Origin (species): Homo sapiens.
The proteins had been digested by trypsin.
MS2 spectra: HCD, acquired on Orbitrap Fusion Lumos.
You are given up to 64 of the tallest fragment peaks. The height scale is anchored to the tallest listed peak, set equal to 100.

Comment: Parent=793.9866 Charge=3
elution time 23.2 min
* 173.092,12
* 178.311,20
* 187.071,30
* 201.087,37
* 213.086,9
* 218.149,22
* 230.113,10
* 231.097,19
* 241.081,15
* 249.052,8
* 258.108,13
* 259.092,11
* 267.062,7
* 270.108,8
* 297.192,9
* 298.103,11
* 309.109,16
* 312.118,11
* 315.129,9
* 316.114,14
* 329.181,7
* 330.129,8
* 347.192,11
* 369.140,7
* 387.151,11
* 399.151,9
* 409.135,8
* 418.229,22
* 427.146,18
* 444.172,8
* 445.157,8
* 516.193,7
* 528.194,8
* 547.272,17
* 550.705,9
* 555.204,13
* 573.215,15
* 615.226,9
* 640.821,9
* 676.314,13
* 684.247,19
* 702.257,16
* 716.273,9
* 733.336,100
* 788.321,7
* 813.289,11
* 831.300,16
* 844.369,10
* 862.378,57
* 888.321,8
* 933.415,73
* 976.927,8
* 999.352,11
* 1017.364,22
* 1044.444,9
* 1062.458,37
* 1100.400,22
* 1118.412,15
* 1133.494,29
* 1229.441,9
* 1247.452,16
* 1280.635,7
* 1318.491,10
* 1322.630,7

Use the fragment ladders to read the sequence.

A neutral mass of 2378.938 Da follows from the precursor at m/z 793.9866 with charge 3+.

Beginning at water plus a proton (19.018), read the y ions from the C-terminus:
y2 218.149: +199.131 = maybe A + K; order not shown
y3 347.192: +129.043 = E
y4 418.229: +71.037 = A
y5 547.272: +129.043 = E
y6 676.314: +129.042 = E
y7 733.336: +57.022 = G
y8 862.378: +129.042 = E
y9 933.415: +71.037 = A
y10 1062.458: +129.043 = E
y11 1133.494: +71.036 = A
Delta mass, final y ion to intact peptide (MH+): 1246.45 = a gap (residues unknown)

Take a proton (1.007) as the start and read the b series from the N-terminus:
b2 259.092: +258.085 = a mass that would fit E + E
b3 316.114: +57.022 = G
b4 445.157: +129.043 = E
b5 573.215: +128.058 = Q
b6 702.257: +129.042 = E
b7 831.300: +129.043 = E
b8 888.321: +57.021 = G
b9 1017.364: +129.043 = E
b10 1118.412: +101.048 = T
b11 1247.452: +129.040 = E
b12 1318.491: +71.039 = A

What the steps support is [258.085]GEQEEGETEAEAEGEEAE[199.131]; they leave the rest open.

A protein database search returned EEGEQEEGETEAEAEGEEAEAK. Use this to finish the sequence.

EE weighs 258.085, for the gap of 258.085.
AK weighs 199.132, for the gap of 199.131.
Its calculated mass is 2378.936 Da, and the precursor gives 2378.938.

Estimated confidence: confident, 99%
Peak assignments:
173.09: int. EA-CO
187.07: int. EG
201.09: int. EA
218.15: y2
230.11: int. EQ-CO
231.10: a2
241.08: b2-H2O
258.11: int. EQ
259.09: b2
298.10: b3-H2O
312.12: int. EAE-H2O
315.13: int. GEQ
316.11: b3
329.18: y3-H2O
330.13: int. EAE
347.19: y3
369.14: int. EQE-H2O
387.15: int. EQE
418.23: y4
427.15: b4-H2O
444.17: int. EGEQ
445.16: b4
516.19: int. EQEE
547.27: y5
555.20: b5-H2O
573.22: b5
676.31: y6
684.25: b6-H2O
702.26: b6
733.34: y7
813.29: b7-H2O
831.30: b7
844.37: y8-H2O
862.38: y8
888.32: b8
933.42: y9
999.35: b9-H2O
1017.36: b9
1044.44: y10-H2O
1062.46: y10
1100.40: b10-H2O
1118.41: b10
1133.49: y11
1229.44: b11-H2O
1247.45: b11
1318.49: b12